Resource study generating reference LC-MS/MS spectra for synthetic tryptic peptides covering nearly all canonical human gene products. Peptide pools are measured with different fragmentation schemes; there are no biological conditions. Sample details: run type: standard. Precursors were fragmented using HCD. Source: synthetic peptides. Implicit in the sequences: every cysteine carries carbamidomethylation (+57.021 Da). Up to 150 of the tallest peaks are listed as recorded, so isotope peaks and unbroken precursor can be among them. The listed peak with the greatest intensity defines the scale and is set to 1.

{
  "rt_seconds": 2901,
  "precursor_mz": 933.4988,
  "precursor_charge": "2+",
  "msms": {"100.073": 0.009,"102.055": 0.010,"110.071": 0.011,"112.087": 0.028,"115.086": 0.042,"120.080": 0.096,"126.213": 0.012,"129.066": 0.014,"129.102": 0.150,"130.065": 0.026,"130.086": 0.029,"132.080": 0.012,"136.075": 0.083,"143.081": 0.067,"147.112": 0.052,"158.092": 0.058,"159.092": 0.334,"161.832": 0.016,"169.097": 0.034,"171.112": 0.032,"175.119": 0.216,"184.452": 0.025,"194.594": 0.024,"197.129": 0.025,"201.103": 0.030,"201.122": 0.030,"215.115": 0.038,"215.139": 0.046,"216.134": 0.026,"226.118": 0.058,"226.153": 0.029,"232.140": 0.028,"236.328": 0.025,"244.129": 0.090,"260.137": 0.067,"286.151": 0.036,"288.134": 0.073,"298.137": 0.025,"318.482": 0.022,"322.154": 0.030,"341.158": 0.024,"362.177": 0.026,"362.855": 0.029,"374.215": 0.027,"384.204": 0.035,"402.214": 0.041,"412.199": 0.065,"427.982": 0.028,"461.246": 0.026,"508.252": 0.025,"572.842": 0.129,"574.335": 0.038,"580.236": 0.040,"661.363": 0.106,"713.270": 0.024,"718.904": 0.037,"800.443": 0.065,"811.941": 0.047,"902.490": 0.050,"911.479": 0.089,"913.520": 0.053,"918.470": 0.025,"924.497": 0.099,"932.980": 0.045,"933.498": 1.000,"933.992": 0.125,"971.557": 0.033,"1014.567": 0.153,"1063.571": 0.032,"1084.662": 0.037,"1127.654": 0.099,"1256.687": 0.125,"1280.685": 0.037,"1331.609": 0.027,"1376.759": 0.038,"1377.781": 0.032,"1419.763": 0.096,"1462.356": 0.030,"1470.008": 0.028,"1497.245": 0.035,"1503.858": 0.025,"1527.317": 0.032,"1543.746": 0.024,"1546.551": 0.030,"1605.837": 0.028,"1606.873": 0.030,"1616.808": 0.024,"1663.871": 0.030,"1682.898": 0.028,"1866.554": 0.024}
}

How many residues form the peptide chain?
It contains 17 residues.

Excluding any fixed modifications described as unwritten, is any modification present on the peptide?
No modification to report.

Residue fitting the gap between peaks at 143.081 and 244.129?
The observed gap, 101.048, agrees with the residue mass of threonine (T), 101.048.

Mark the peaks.
ion	m/z
y1	175.119
y2	232.140
y4	374.215
y5	461.246
y6	574.335
y7	661.363
y11++	572.842
y13++	718.904
y14++	811.941
b2	143.081
b3	244.129
y1-NH3	158.092
y2-NH3	215.115
y3-NH3	286.151
y8-NH3	800.443
y9-NH3	913.520
y10-NH3	1014.567
y11-NH3	1127.654
y12-NH3	1256.687
y13-NH3	1419.763
y14-NH3	1605.837
b3-H2O	226.118
b4-H2O	412.199
a2	115.086
a3	216.134
parent-H2O++	924.497
parent++	933.498
int AG	129.066
int IT-H2O	197.129
int SI	201.122
int IT	215.139
int TW-CO	260.137
int TW	288.134
imm(E)	102.055
imm(R-NH3)	112.087
imm(Y)	136.075
imm(W)	159.092
parent++ iso1	933.992

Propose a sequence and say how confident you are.
AATWYEITIRSISAAGR
Confidence: 99%